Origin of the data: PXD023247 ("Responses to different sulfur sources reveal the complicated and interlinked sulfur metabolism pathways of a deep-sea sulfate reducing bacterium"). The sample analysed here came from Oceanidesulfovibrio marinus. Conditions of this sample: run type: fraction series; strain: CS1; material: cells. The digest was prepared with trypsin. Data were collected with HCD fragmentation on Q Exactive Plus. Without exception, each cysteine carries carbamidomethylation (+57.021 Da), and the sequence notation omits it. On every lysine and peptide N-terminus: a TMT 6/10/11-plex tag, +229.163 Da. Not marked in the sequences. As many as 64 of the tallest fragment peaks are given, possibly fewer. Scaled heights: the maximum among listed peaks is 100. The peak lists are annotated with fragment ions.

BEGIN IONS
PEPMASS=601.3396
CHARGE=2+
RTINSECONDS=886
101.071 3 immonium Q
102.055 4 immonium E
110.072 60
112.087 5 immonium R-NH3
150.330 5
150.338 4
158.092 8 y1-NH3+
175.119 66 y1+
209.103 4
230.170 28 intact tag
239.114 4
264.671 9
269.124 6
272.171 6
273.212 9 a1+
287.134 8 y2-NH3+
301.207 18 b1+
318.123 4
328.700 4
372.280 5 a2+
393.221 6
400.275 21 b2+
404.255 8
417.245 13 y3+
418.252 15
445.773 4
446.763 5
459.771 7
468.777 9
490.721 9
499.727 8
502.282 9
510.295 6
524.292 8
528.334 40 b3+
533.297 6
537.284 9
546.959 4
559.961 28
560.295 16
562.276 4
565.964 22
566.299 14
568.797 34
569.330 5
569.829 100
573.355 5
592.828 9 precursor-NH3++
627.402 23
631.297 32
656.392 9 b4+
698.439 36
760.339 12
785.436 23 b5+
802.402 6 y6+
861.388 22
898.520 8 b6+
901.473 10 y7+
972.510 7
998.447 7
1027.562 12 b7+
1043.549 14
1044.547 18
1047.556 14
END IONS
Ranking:
1. AVQQEIER, 99%
Modifications: only the fixed ones; Molecular formula: C48[13C]4H89N14[15N]O17; Theoretical neutral mass: 1200.6665 Da; Share of listed intensity explained: 32%; Bonds covered: 7 of 7; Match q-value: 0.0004; Protein match: Serine hydroxymethyltransferase (glyA, A0ABX6NE86); Residues: 14-21; Peptide ends: one end was not made by the enzyme; Residues the ladder does not order: none